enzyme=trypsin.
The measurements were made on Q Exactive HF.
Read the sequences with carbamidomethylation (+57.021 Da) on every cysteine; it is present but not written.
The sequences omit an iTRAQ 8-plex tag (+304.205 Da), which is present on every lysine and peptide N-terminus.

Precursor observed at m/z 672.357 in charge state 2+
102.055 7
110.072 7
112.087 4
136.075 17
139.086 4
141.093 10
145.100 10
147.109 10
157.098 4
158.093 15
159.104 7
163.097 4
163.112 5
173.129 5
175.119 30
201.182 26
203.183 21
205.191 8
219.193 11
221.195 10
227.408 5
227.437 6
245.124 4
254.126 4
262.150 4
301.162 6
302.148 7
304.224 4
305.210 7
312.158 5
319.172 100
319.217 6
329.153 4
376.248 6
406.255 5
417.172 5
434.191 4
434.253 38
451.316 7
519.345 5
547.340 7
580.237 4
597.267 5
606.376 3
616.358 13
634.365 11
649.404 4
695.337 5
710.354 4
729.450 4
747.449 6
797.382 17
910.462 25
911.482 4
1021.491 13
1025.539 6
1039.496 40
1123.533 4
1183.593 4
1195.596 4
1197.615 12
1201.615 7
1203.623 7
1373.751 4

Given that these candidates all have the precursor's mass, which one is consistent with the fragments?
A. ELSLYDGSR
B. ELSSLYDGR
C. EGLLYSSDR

Candidate A: ELSLYDGSR. Ion types: b and y; matched: 13 for A, 8 for B and 3 for C.

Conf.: 99%
Fragment assignments: 102.055 -> Imm-E | 112.087 -> Imm-R-NH3 | 136.075 -> Imm-Y | 158.093 -> y1-NH3 | 175.119 -> y1 | 245.124 -> y2-NH3 | 262.150 -> y2 | 301.162 -> y3-H2O | 302.148 -> y3-NH3 | 305.210 -> tag ion | 319.172 -> y3 | 406.255 -> a1 | 417.172 -> y4-NH3 | 434.191 -> y4 | 434.253 -> b1 | 519.345 -> a2 | 547.340 -> b2 | 580.237 -> y5-NH3 | 597.267 -> y5 | 606.376 -> a3 | 616.358 -> b3-H2O | 634.365 -> b3 | 710.354 -> y6 | 729.450 -> b4-H2O | 747.449 -> b4 | 797.382 -> y7 | 910.462 -> y8 | 1025.539 -> b6